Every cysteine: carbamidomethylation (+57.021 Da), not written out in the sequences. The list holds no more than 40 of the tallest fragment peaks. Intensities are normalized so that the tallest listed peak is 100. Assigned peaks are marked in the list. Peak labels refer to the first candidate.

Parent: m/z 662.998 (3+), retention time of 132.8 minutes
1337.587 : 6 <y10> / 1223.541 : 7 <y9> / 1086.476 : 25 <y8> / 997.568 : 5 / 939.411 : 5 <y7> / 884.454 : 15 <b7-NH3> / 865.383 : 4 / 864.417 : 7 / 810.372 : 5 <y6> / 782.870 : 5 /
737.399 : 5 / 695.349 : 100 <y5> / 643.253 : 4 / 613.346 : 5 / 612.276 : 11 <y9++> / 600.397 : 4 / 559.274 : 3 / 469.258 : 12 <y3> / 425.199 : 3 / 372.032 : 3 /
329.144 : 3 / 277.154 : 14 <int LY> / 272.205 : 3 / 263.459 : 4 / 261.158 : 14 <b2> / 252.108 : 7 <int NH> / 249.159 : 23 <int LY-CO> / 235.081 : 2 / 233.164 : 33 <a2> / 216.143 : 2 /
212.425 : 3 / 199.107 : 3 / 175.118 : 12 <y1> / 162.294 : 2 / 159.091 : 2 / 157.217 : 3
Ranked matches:
#1 FLYLINHFEDPEFFR (99%)
Modified residues: none | Molecular formula: C98H131N21O24 | Theoretical neutral mass: 1985.9676 Da | Intensity explained: 80% | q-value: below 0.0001 | Protein match: TRPM2 (MEDL_43346, A0A8S3TJJ3) | Location: 485-499 | Order not fixed by the main ion series: F1-L2, Y3-I5, P11-E12

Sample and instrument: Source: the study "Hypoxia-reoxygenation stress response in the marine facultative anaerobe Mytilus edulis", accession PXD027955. The sample derives from Mytilus edulis. Sample conditions: material: digestive gland mitochondria; extract: phosphoprotein enrichment; treatment: normoxic control. Proteins were subjected to digestion with trypsin. MS/MS acquired on Q Exactive.